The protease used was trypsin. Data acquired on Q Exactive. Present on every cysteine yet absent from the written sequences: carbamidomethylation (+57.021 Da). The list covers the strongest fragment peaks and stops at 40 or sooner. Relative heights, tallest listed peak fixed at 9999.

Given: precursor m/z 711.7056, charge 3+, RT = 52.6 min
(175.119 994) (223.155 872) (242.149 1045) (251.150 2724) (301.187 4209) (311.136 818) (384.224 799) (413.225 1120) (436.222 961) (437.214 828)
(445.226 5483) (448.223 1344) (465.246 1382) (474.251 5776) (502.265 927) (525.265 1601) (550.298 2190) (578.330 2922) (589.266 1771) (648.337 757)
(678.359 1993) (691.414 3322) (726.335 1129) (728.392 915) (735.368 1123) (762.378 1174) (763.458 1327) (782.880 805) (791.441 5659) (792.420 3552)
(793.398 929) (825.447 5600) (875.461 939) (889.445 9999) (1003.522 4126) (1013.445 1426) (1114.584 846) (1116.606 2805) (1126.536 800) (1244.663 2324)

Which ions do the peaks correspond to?
- 889.445: y9
- 791.441: b8
- 825.447: y9-CH4SO
- 445.226: y9++
- 301.187: y3
- 1003.522: b10
- 1116.606: b11
- 251.150: int IH
- 1244.663: b12
- 678.359: b7
- 589.266: int PGSSIM(+15.99)
- 448.223: y4
- 735.368: y7
- 413.225: y9-CH4SO++
- 242.149: b3
- 436.222: y9-H2O++
- 502.265: b10++
- 728.392: y8-CH4SO
- 223.155: int IH-CO
- 437.214: int GEIH
- 384.224: y4-CH4SO
- 648.337: y6

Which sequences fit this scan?
AGLGEIHLPDLQPGSSIM(+15.99)PGK (very high)

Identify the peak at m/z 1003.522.
m/z 1003.522 = b10; the first 10 residues (AGLGEIHLPD), charge 1+.

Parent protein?
Fumarate hydratase class II (fumC, Q0RCP9), residues 317 to 337.